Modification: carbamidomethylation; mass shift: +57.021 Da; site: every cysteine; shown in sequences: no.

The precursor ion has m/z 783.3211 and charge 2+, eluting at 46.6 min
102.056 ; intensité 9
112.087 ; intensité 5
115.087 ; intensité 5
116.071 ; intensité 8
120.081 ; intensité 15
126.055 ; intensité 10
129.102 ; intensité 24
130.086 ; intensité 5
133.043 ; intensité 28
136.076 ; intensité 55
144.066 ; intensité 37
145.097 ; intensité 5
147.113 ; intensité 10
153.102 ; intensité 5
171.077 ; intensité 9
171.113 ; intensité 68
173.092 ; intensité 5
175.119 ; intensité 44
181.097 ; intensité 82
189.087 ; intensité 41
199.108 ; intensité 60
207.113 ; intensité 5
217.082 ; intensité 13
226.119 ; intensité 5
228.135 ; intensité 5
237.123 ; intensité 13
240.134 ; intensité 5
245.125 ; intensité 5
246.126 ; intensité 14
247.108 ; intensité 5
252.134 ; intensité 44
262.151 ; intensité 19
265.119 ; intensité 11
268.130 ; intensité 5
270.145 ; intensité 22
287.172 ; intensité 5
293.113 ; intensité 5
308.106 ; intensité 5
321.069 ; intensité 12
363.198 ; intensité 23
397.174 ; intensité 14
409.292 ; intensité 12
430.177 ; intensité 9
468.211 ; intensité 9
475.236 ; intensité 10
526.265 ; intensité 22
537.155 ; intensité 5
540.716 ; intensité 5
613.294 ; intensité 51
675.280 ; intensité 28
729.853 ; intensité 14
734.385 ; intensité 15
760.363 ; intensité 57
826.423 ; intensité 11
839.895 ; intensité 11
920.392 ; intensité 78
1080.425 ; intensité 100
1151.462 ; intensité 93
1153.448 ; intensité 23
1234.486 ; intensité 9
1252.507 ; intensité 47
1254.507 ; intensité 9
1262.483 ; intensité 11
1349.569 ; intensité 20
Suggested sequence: DTPTACCFSYTSR
Estimated probability: 99%
PTMs: only the fixed ones
Formula: C64H96N18O24S2
Theoretical neutral mass: 1564.6286 Da
Backbone bonds with an ion: 11 of 12
Fragment assignments: 112.09 -> imm R-NH3 | 120.08 -> imm F | 133.04 -> imm C(cam) | 136.08 -> imm Y | 145.10 -> TA-CO internal | 171.11 -> TP-CO internal | 173.09 -> TA internal | 175.12 -> y1 | 181.10 -> TP-H2O internal | 189.09 -> a2 | 199.11 -> TP internal | 217.08 -> b2 | 237.12 -> YT-CO internal | 245.13 -> y2-NH3 | 247.11 -> YT-H2O internal | 252.13 -> PTA-H2O internal | 262.15 -> y2 | 265.12 -> YT internal | 270.15 -> PTA internal | 308.11 -> CF internal | 321.07 -> CC internal | 363.20 -> y3 | 397.17 -> b4-H2O | 430.18 -> PTAC internal | 468.21 -> b5-H2O | 526.27 -> y4 | 540.72 -> y8(2+) | 613.29 -> y5 | 675.28 -> y11(2+) | 760.36 -> y6 | 920.39 -> y7 | 1080.43 -> y8 | 1151.46 -> y9 | 1252.51 -> y10 | 1349.57 -> y11

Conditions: This sample is of Homo sapiens origin. Recorded for this sample: material: primary macrophages; treatment: uninfected; time: 6 h; extract: phosphopeptide enrichment (iron affinity); method: Q Exactive positive DDA top10 HCD, 110 min gradient. Fragmentation was carried out by HCD.